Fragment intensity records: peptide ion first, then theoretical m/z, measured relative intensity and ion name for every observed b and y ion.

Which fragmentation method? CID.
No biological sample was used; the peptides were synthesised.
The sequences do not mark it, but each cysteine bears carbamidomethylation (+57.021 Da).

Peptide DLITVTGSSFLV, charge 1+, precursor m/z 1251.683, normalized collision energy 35
542.32 3 b(5)
609.32 3 y(6)
643.37 5 b(6)
700.39 5 b(7)
710.37 18 y(7)
787.42 15 b(8)
809.44 4 y(8)
874.45 8 b(9)
910.49 8 y(9)
1021.52 27 b(10)
1023.57 3 y(10)
1134.60 100 b(11)

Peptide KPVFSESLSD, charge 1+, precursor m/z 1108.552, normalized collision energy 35
325.22 1 b(3)
472.29 9 b(4)
550.24 1 y(5)
559.32 6 b(5)
637.27 2 y(6)
688.37 24 b(6)
775.40 20 b(7)
784.34 10 y(7)
883.40 10 y(8)
888.48 100 b(8)
975.51 76 b(9)
980.46 10 y(9)

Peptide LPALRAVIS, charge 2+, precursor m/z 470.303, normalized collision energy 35
211.14 7 b(2)
219.13 14 y(2)
282.18 4 b(3)
311.71 2 b(6)^2
361.24 48 b(7)^2
365.23 3 y(7)^2
389.24 1 y(4)
395.27 4 b(4)
413.76 100 y(8)^2
417.78 78 b(8)^2
545.34 5 y(5)
551.37 4 b(5)
622.40 2 b(6)
658.42 6 y(6)
721.47 53 b(7)
729.46 25 y(7)
826.51 8 y(8)
834.56 11 b(8)

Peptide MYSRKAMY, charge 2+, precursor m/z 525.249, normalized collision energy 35
182.08 26 y(1)
256.63 4 y(4)^2
269.63 4 b(4)^2
295.11 8 b(2)
313.12 12 y(2)
333.67 1 b(5)^2
369.19 11 b(6)^2
378.20 10 y(6)^2
382.14 3 b(3)
384.16 3 y(3)
434.71 100 b(7)^2
459.73 11 y(7)^2
512.25 8 y(4)
538.24 4 b(4)
666.34 15 b(5)
668.35 3 y(5)
737.38 32 b(6)
755.39 32 y(6)
868.42 26 b(7)
918.45 8 y(7)

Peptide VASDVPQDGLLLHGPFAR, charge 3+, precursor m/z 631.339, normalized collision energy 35
373.17 5 b(4)
455.77 1 y(8)^2
472.24 12 b(5)
540.82 3 y(10)^2
547.30 2 y(5)
569.29 20 b(6)
598.33 3 y(11)^2
684.36 1 y(6)
710.89 100 y(13)^2
760.42 6 y(14)^2
817.94 8 y(15)^2
861.45 74 y(16)^2
896.97 7 y(17)^2

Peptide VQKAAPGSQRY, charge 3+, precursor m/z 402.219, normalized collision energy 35
182.08 1 y(1)
228.13 14 b(2)
249.66 5 b(5)^2
277.14 7 y(4)^2
298.18 7 b(6)^2
305.65 4 y(5)^2
326.69 4 b(7)^2
338.18 3 y(2)
354.18 91 y(6)^2
356.23 3 b(3)
370.21 5 b(8)^2
425.21 2 y(8)^2
427.27 4 b(4)
466.24 9 y(3)
489.26 100 y(9)^2
498.30 27 b(5)
512.29 5 b(10)^2
553.27 67 y(4)
610.29 16 y(5)
652.38 2 b(7)
707.35 6 y(6)
849.42 1 y(8)

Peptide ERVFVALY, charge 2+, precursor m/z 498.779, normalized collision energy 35
182.08 47 y(1)
286.15 2 b(2)
295.17 18 y(2)
351.70 3 b(6)^2
366.20 11 y(3)
385.22 3 b(3)
408.24 65 b(7)^2
465.27 3 y(4)
532.29 3 b(4)
631.36 16 b(5)
702.39 24 b(6)
711.41 2 y(6)
815.48 100 b(7)

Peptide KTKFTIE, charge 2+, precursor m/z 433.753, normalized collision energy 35
148.06 45 y(1)
230.15 9 b(2)
261.14 15 y(2)
303.68 2 b(5)^2
319.18 1 y(5)^2
358.24 9 b(3)
360.23 61 b(6)^2
362.19 5 y(3)
369.71 9 y(6)^2
505.31 7 b(4)
509.26 10 y(4)
606.36 12 b(5)
637.36 21 y(5)
719.45 72 b(6)
738.40 100 y(6)

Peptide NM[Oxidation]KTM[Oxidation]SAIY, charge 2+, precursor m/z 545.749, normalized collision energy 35
182.08 10 y(1)
262.09 6 b(2)
295.17 10 y(2)
366.20 2 y(3)
390.18 13 b(3)
398.67 24 b(7)^2
415.21 1 y(7)^2
453.23 2 y(4)
455.21 100 b(8)^2
488.73 2 y(8)^2
491.23 2 b(4)
638.26 4 b(5)
701.32 2 y(6)
725.30 2 b(6)
796.33 24 b(7)
829.41 10 y(7)
909.42 18 b(8)

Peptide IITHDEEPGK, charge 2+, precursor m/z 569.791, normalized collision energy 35
204.13 3 y(2)
227.18 6 b(2)
301.19 32 y(3)
328.22 3 b(3)
406.18 14 y(7)^2
430.23 7 y(4)
456.71 100 y(8)^2
465.28 4 b(4)
513.25 16 y(9)^2
559.27 10 y(5)
580.31 6 b(5)
674.30 17 y(6)
709.35 7 b(6)
811.36 17 y(7)
838.39 42 b(7)
912.41 50 y(8)
935.45 2 b(8)
992.47 3 b(9)